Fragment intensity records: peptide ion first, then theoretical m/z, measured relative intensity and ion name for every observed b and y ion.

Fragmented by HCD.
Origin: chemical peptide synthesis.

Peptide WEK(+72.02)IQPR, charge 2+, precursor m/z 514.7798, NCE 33
175.1190 : 396 y1
272.1717 : 328 y2
316.1292 : 80 b2
357.2189 : 26 y5++
379.1976 : 5 b5++
400.2303 : 258 y3
513.3143 : 548 y4
516.2453 : 125 b3
629.3293 : 14 b4
713.4304 : 1000 y5
757.3879 : 22 b5
842.4730 : 856 y6

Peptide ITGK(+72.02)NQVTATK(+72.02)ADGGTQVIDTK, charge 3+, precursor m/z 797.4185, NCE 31
147.1128 : 953 y1
215.1390 : 246 b2
248.1605 : 471 y2
272.1605 : 971 b3
357.6927 : 110 b6++
363.1874 : 894 y3
431.2375 : 24 y8++
457.7507 : 42 b8++
472.2766 : 142 b4
476.2715 : 393 y4
552.7802 : 38 y11++
575.3399 : 182 y5
586.3195 : 180 b5
703.3621 : 208 y13++
714.3781 : 189 b6
765.3939 : 97 b14++
804.4462 : 30 y7
813.4465 : 302 b7
861.4677 : 312 y8
914.4942 : 56 b8
918.4891 : 676 y9
985.5313 : 219 b9
1033.5160 : 889 y10
1086.5790 : 469 b10
1104.5531 : 1000 y11
1286.6951 : 104 b11
1405.7169 : 57 y13
1476.7540 : 37 y14

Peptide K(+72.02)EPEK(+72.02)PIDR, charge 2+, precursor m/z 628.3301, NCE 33
175.1190 : 700 y1
330.1660 : 279 b2
427.2187 : 111 b3
463.7507 : 583 y7++
500.2827 : 257 y4
700.3988 : 184 y5
829.4414 : 97 y6
926.4942 : 1000 y7
1055.5367 : 58 y8

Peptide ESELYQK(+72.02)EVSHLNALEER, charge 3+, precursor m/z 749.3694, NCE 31
175.1190 : 376 y1
217.0819 : 197 b2
304.1616 : 128 y2
346.1245 : 151 b3
433.2041 : 51 y3
459.2086 : 88 b4
491.2592 : 106 y8++
534.7753 : 69 y9++
546.2882 : 110 y4
584.3094 : 47 y10++
617.3253 : 77 y5
648.8307 : 73 y11++
731.3682 : 366 y6
748.8888 : 1000 y12++
750.3304 : 59 b6
758.3699 : 15 b12++
812.9181 : 54 y13++
844.4523 : 120 y7
894.4498 : 318 y14++
907.4520 : 13 b15++
950.4465 : 16 b7
950.9918 : 36 y15++
981.5112 : 91 y8
1015.5131 : 12 y16++
1068.5432 : 47 y9
1167.6117 : 90 y10
1296.6543 : 34 y11
1496.7704 : 8 y12

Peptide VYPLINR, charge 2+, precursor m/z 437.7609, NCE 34
175.1190 : 307 y1
263.1390 : 33 b2
289.1619 : 68 y2
306.6950 : 268 y5++
402.2459 : 397 y3
515.3300 : 459 y4
612.3828 : 1000 y5
775.4461 : 29 y6

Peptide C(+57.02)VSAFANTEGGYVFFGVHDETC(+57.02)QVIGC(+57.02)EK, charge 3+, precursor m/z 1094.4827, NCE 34
147.1128 : 223 y1
260.1064 : 362 b2
276.1554 : 192 y2
347.1384 : 320 b3
493.2075 : 1000 y4
606.2916 : 364 y5
705.3600 : 174 y6
1094.4757 : 908 b20++
1094.4955 : 908 y18++
1094.4969 : 908 y9
1475.6254 : 156 y12

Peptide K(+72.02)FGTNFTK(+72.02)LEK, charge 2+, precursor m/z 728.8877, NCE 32
147.1128 : 438 y1
276.1554 : 159 y2
348.1918 : 233 b2
389.2395 : 79 y3
405.2133 : 149 b3
506.2609 : 46 b4
589.3555 : 141 y4
620.3038 : 43 b5
628.8297 : 49 y10++
690.4033 : 161 y5
767.3723 : 56 b6
837.4716 : 57 y6
951.5146 : 199 y7
1052.5623 : 97 y8
1109.5837 : 1000 y9
1256.6521 : 196 y10

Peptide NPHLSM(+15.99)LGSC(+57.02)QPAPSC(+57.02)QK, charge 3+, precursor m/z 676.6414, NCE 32
147.1128 : 844 y1
212.1030 : 495 b2
275.1714 : 223 y2
348.6603 : 305 b6++
349.1619 : 510 b3
405.2024 : 322 b7++
433.7131 : 837 b8++
435.2020 : 213 y3
462.2459 : 460 b4
549.2780 : 544 b5
669.8001 : 859 b12++
696.3134 : 528 b6
753.8450 : 121 b14++
787.3767 : 28 y7
809.3975 : 887 b7
866.4189 : 1000 b8
941.4056 : 76 b17++
957.4370 : 91 y17++

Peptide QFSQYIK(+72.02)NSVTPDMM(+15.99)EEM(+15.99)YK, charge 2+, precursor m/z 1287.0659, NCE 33
147.1128 : 177 y1
276.1343 : 606 b2
310.1761 : 357 y2
363.1663 : 619 b3
457.2115 : 307 y3
654.2882 : 602 b5
862.3321 : 300 y6
1205.4523 : 1000 y9
1306.5000 : 650 y10

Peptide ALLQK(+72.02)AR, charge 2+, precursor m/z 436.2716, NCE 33
175.1190 : 496 y1
185.1284 : 292 b2
246.1561 : 136 y2
287.6690 : 29 y4++
298.2125 : 22 b3
344.2110 : 40 y5++
446.2722 : 450 y3
574.3307 : 779 y4
687.4148 : 1000 y5
800.4988 : 33 y6

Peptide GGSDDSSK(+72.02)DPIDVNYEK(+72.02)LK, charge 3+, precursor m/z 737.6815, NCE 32
115.0502 : 86 b2
147.1128 : 601 y1
202.0822 : 218 b3
260.1969 : 197 y2
295.1814 : 15 y4++
317.1092 : 242 b4
376.7131 : 5 y5++
432.1361 : 74 b5
433.7345 : 15 y6++
460.3130 : 333 y3
461.1752 : 130 b9++
483.2687 : 42 y7++
509.7016 : 16 b10++
519.1682 : 101 b6
566.2437 : 47 b11++
589.3555 : 252 y4
606.2002 : 11 b7
623.7571 : 16 b12++
645.8506 : 169 y10++
673.2913 : 61 b13++
703.3641 : 34 y11++
752.4189 : 668 y5
806.3163 : 134 b8
846.9382 : 29 y13++
866.4618 : 1000 y6
876.3658 : 25 b16++
921.3432 : 629 b9
947.9677 : 20 y15++
965.5302 : 386 y7
1018.3960 : 75 b10
1048.9972 : 23 y17++
1077.5078 : 13 y18++
1080.5571 : 776 y8
1131.4800 : 83 b11
1246.5070 : 219 b12
1290.6940 : 62 y10
1459.6183 : 9 b14

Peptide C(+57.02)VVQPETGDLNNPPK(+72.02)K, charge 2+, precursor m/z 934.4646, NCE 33
147.1128 : 99 y1
347.2289 : 36 y2
444.2816 : 180 y3
541.3344 : 1000 y4
655.3774 : 147 y5
691.3515 : 132 y12++
769.4203 : 90 y6
882.5043 : 115 y7
997.5313 : 44 y8
1054.5527 : 114 y9
1155.6005 : 103 y10
1284.6431 : 47 y11
1381.6958 : 938 y12

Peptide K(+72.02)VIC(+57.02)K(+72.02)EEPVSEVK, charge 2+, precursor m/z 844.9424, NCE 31
147.1128 : 231 y1
246.1812 : 160 y2
300.1918 : 1000 b2
375.2238 : 65 y3
394.2134 : 3 y7++
413.2758 : 306 b3
462.2558 : 246 y4
558.7928 : 6 y9++
658.3770 : 634 y6
744.8843 : 8 y12++
771.8896 : 11 b12++
787.4196 : 189 y7
916.4622 : 292 y8
1116.5782 : 279 y9
1128.5605 : 17 b8
1227.6289 : 5 b9
1314.6610 : 4 b10